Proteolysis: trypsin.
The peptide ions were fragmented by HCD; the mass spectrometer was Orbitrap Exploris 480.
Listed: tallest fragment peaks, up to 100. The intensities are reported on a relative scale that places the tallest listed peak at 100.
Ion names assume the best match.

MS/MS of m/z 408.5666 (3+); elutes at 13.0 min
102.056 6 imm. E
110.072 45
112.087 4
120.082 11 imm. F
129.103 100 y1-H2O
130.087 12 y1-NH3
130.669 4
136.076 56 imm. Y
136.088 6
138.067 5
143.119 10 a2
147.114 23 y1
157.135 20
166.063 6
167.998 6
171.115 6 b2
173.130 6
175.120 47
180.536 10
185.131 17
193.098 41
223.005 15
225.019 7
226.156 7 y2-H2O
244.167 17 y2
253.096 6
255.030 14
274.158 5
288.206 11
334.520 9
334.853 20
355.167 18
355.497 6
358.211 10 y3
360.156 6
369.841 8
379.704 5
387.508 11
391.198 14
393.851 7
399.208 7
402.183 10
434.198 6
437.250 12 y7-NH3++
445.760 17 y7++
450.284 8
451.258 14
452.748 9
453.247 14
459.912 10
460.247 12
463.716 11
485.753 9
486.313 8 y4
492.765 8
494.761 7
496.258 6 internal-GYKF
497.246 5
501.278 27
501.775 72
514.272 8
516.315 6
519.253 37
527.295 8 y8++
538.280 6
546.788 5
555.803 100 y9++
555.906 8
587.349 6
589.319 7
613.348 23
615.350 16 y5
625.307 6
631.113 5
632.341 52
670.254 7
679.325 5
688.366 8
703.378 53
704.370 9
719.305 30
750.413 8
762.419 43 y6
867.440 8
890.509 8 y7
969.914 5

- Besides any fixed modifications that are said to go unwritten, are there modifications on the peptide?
  No, nothing to report.

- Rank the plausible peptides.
  LGYKFEKNPK [very strong, 99%]

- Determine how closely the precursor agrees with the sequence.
  Using the theoretical m/z of 408.5643, one obtains an error of +5.7 ppm.

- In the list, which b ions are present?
  b2.

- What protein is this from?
  2-oxoglutarate ferredoxin oxidoreductase subunit gamma (SAMN02745219_02102, A0A1M6HU81, Desulfofundulus thermosubterraneus), residues 159 to 168.

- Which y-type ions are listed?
  y1, y2, y3, y4, y5, y6, y7, y8 and y9.